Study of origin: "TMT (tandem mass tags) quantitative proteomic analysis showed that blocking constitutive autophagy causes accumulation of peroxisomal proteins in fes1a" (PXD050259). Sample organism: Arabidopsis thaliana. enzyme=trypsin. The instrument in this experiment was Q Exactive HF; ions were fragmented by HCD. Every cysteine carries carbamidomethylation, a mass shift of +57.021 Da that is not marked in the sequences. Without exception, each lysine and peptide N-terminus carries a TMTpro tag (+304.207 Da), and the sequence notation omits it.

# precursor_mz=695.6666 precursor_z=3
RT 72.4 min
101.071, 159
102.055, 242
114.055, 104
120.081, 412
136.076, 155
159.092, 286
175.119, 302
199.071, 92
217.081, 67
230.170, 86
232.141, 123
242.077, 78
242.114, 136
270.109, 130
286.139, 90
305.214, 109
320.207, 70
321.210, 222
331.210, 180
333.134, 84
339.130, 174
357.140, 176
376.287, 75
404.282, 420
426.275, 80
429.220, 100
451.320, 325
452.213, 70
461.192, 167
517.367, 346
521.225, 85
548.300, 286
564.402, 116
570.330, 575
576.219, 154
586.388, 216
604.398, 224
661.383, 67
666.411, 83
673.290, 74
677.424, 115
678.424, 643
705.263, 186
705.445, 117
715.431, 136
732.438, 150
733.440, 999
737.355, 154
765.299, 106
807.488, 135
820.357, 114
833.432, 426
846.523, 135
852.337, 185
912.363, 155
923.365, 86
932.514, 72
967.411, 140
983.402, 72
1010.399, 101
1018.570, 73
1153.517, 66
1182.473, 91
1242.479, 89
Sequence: GGEIGDVWDDGAYDGVR
Estimated probability: 0.99
Modifications: only the fixed ones
Elemental formula: C84[13C]7H134N22[15N]2O32
Monoisotopic mass: 2083.9772 Da
Error: +0.4 ppm
Share of listed intensity explained: 20%
Backbone bonds with an ion: 7 of 16
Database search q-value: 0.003
Source protein: Thiohydroximate-O-sulfate sulfur/sulfate-lyase (nitrile-forming) NSP2 (NSP2, O49326)
Species: Arabidopsis thaliana
Order not shown by the fragments: G1-E3, G5-D6, V7-W8, G11-D14, G15-V16
What each peak is:
102.055  E immonium
136.076  Y immonium
159.092  W immonium
175.119  y1
305.214  whole tag
331.210  y3
548.300  b3
661.383  b4
737.355  y7
833.432  b6
967.411  y9